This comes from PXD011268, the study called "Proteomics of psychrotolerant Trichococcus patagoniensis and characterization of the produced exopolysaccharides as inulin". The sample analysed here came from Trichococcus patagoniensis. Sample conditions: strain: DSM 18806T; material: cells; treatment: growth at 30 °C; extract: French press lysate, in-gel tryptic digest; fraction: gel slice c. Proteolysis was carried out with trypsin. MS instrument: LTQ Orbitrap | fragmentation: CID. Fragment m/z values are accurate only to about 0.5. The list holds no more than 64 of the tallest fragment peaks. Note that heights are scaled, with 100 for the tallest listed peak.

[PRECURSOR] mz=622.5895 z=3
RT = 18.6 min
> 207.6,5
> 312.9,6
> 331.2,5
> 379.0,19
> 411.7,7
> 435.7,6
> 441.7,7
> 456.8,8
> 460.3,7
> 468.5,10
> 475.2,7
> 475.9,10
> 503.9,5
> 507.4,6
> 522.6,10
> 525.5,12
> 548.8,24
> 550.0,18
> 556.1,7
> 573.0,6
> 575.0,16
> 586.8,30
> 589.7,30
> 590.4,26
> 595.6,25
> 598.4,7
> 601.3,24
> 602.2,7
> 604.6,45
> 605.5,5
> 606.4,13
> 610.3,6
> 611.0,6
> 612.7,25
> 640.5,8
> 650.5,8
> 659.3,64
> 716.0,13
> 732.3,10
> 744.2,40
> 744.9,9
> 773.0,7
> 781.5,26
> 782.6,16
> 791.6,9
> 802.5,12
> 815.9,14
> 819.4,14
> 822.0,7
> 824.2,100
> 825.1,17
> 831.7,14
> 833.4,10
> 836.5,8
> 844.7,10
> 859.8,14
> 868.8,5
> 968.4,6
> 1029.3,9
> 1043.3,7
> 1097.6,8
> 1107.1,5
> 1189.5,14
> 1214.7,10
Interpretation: M[Oxidation]AC[Carbamidomethyl]GIGAC[Carbamidomethyl]YGC[Carbamidomethyl]VC[Carbamidomethyl]DKK
Assignment confidence: almost certain, 99%
Elemental formula: C73H120N22O25S5
Monoisotopic mass: 1864.7399 Da
Mass error: +3.6 ppm
Explained intensity: 32%
Bonds covered: 7 of 15
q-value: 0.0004
Taxon: Trichococcus patagoniensis
Observed mass: 1864.747 Da
Residues the ladder does not order: G6-A7, Y9-K16
Interpreted peaks:
mz,ion
1029.3,y8
1189.5,y9
595.6,y9^2+
659.3,y11^2+
716.0,y12^2+
744.2,y13^2+
824.2,y14^2+
859.8,y15^2+
379.0,b3